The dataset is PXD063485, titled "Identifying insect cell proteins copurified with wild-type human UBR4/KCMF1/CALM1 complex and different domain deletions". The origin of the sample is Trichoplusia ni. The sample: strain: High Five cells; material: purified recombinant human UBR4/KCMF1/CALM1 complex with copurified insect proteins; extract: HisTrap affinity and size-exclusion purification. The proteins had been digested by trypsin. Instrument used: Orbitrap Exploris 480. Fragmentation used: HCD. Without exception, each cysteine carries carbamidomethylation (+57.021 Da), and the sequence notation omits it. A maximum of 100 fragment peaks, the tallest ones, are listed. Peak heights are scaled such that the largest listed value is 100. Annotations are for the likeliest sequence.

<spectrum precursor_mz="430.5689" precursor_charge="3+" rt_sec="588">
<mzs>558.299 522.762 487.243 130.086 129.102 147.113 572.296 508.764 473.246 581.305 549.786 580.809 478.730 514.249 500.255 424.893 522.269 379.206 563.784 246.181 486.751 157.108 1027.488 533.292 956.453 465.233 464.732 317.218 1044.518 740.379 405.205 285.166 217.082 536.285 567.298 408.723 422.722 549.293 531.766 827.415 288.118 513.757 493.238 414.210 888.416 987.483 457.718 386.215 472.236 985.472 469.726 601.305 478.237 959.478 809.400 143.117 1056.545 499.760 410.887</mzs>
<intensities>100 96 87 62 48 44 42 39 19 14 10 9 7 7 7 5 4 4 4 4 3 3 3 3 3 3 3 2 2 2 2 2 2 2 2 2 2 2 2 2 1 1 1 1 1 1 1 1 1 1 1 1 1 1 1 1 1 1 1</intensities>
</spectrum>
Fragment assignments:
y1 +K	147.113
y2 +V	246.181
y3 +A	317.218
y5 +SE	533.292
y10(2+)	567.298
b2 +RQ	285.166
b3 +T	386.215
b4 +N	500.255
b5 +T	601.305
b6(2+) +R	379.206
b7(2+) +S	422.722
b8(2+) +E	487.243
b9 +A	1044.518
b9(2+)	522.762
b10(2+) +V	572.296
y1-H2O	129.102
y1-NH3	130.086
y10-H2O(2+)	558.299
b6-NH3	740.379
b7-NH3	827.415
b7-NH3(2+)	414.210
b8-NH3	956.453
b8-H2O(2+)	478.237
b8-NH3(2+)	478.730
b9-NH3	1027.488
b9-H2O(2+)	513.757
b9-NH3(2+)	514.249
b10-NH3(2+)	563.784
p-NH3(3+)	424.893
internal-SE	217.082
internal-SEA	288.118
internal-TNTR	473.246
Leading candidate: RQTNTRSEAVK
Est. probability: 99%
Modifications: none | Calculated mass: 1288.6848 Da | Mass error: +0.1 ppm | Protein: RE1-silencing transcription factor-like isoform X4 (LOC113493546, A0A7E5VGK3) | Neutral mass: 1288.685 Da | Order not fixed by the main ion series: none